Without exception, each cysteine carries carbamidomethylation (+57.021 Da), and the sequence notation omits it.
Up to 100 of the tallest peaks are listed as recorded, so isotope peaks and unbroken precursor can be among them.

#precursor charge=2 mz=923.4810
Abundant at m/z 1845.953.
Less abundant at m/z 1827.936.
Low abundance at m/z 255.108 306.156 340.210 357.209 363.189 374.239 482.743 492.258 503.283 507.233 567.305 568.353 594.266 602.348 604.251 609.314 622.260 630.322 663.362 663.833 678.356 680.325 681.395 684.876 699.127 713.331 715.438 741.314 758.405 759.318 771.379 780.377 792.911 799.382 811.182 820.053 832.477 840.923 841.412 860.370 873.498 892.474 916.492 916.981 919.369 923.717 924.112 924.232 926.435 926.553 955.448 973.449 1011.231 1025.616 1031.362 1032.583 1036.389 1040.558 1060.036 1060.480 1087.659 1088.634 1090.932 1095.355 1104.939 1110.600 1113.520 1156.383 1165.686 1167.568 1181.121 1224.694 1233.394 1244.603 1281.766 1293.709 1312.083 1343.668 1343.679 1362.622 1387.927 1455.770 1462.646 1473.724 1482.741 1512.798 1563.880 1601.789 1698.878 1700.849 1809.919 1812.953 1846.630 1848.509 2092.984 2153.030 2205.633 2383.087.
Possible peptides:
#1 FWGSGSHTLSALVENLK - 90%
Mass error: +2.9 ppm
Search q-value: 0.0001
From protein: Transferrin receptor protein 1 (Tfrc, Q62351)
Protein positions: 704-720
Precursor neutral mass: 1844.947 Da
Residues whose order the peaks leave open: G5-S6, N15-K17
Fragment matches: 306.156 is a_2 | 357.209 is y_3-NH3 | 374.239 is y_3 | 503.283 is y_4 | 594.266 is a_6 | 602.348 is y_5 | 604.251 is b_6-H2O | 622.260 is b_6 | 684.876 is y_13++ | 715.438 is y_6 | 741.314 is b_7-H2O | 759.318 is b_7 | 841.412 is b_16-H2O++ | 860.370 is b_8 | 873.498 is y_8 | 955.448 is b_9-H2O | 973.449 is b_9 | 1060.480 is b_10 | 1224.694 is y_11 | 1244.603 is b_12 | 1293.709 is y_12-H2O | 1343.668 is b_13 | 1455.770 is y_14 | 1512.798 is y_15 | 1698.878 is y_16 | 1845.953 is parent

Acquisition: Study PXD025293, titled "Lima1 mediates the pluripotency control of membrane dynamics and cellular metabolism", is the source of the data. Sample species: Mus musculus. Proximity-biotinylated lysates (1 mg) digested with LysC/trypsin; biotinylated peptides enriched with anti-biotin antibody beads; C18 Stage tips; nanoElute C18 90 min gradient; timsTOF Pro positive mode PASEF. Sample details: treatment: proximity-dependent biotinylation of Lima1 interactors; extract: anti-biotin antibody enrichment of biotinylated peptides. Enzymatic digestion was performed using trypsin. Instrument used: timsTOF Pro. These are deconvoluted peaks, so an ion of higher charge, the precursor included, can appear at its 1+ m/z.